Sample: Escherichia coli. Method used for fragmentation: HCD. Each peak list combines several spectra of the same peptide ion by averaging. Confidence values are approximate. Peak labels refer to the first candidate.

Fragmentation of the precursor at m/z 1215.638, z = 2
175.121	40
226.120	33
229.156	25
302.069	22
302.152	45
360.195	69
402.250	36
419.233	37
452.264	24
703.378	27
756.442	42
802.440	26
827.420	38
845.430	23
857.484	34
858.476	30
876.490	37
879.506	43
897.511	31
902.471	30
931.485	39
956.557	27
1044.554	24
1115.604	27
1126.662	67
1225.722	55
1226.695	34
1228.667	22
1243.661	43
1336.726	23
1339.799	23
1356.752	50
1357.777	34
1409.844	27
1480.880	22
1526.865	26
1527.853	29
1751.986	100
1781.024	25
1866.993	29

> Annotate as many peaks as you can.
y1 175.121
y4 402.250
y7 703.378
y8 802.440
y9 931.485
y10 1044.554
y11 1115.604
y12 1243.661
y13 1356.752
y15 1526.865
y17 1751.986
y17(2+) 876.490
b4 419.233
b3-H2O 302.152
y13+i 1357.777
y15+i 1527.853

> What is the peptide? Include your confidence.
{"ATFVVD[Methylthio]PQGIIQAIEVTAEGIGR": 0.99}

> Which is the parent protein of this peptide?
Alkyl hydroperoxide reductase C (ahpC, P0AE08), residues 121 to 143.

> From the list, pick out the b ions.
b4.

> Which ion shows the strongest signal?
m/z 1751.986 is labelled y17, which refers to the last 17 residues (PQGIIQAIEVTAEGIGR), charge 1+.

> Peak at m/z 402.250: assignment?
Assignment for m/z 402.250: y4, i.e. the last 4 residues (GIGR), charge 1+.